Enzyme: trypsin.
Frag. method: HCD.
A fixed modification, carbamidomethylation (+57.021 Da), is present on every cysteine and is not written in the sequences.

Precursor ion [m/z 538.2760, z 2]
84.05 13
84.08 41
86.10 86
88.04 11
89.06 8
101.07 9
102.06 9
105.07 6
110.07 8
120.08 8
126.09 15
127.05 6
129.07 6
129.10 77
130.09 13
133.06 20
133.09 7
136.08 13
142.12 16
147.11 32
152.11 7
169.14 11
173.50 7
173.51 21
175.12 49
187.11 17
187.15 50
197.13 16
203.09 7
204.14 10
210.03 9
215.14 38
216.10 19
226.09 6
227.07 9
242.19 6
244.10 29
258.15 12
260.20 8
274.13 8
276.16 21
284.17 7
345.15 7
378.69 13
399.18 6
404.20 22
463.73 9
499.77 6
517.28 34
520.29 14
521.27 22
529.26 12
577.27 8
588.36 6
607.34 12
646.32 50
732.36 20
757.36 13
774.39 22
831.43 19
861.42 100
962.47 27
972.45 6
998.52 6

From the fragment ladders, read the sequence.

The precursor at m/z 538.2760 with charge 2+ has a neutral mass of 1074.537 Da.

The y-ion series, read from the C-terminus, with a start of 19.018 (water plus a proton):
y1 175.12: +156.10 = R
y3 404.20: +229.08 = a gap (could be D + N, in either order)
y4 517.28: +113.08 = L/I
y5 646.32: +129.04 = E
y6 774.39: +128.07 = Q
y7 861.42: +87.03 = S
y8 962.47: +101.05 = T
Remainder from the last y ion to MH+: 113.07 = L/I

Sequence with mass gaps: LTSQEL(229.08 Da)R. Mass does not tell L from I, so L stands for either.

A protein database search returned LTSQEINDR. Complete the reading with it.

Gap 229.08 -> ND (229.070)
Whole peptide: calculated 1074.531 Da, measured 1074.537.

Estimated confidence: confident
Interpreted peaks: immonium E-H2O (84.05); immonium L/I (86.10); immonium D (88.04); immonium Q (101.07); immonium E (102.06); y1 (175.12); a2 (187.15); b2-H2O (197.13); b2 (215.14); internal-SQ (216.10); b3-H2O (284.17); internal-SQE (345.15); y6-H2O²⁺ (378.69); y3 (404.20); y4 (517.28); y5 (646.32); y6-NH3 (757.36); y6 (774.39); y7 (861.42); y8 (962.47)